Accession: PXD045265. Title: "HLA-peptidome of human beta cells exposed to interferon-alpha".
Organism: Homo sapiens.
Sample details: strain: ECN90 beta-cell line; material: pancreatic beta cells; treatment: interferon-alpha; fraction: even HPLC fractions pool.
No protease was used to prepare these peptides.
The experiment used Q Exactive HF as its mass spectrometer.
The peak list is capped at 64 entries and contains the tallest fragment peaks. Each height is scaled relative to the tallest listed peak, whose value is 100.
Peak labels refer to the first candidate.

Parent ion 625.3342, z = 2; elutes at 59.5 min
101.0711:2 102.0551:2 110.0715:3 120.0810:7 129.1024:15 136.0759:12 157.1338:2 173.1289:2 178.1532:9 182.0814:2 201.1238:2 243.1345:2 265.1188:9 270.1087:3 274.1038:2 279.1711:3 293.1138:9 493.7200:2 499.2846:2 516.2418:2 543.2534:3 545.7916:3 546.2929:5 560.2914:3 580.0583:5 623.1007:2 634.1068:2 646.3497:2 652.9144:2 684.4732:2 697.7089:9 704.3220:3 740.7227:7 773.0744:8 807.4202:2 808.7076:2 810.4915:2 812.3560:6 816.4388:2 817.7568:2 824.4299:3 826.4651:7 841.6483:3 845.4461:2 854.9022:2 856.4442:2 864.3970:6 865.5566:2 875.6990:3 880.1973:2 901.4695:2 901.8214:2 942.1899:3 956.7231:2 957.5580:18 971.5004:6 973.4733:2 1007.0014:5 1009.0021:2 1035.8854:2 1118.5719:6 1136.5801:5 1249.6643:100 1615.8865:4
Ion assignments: 279.1711 y2, 810.4915 y6, 957.5580 y7, 293.1138 b2, 824.4299 b6, 971.5004 b7, 1118.5719 b8, 265.1188 a2, 1249.6643 precursor, 101.0711 immonium Q, 102.0551 immonium E, 120.0810 immonium F, 136.0759 immonium Y
Rank 1: YEFKKQFFL 98%
Modified residues: none; Chemical formula: C64H88N12O14; Monoisotopic mass: 1248.6543 Da; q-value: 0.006; Neutral mass: 1248.654 Da; Order not shown by the fragments: Y1-E2, K4-Q6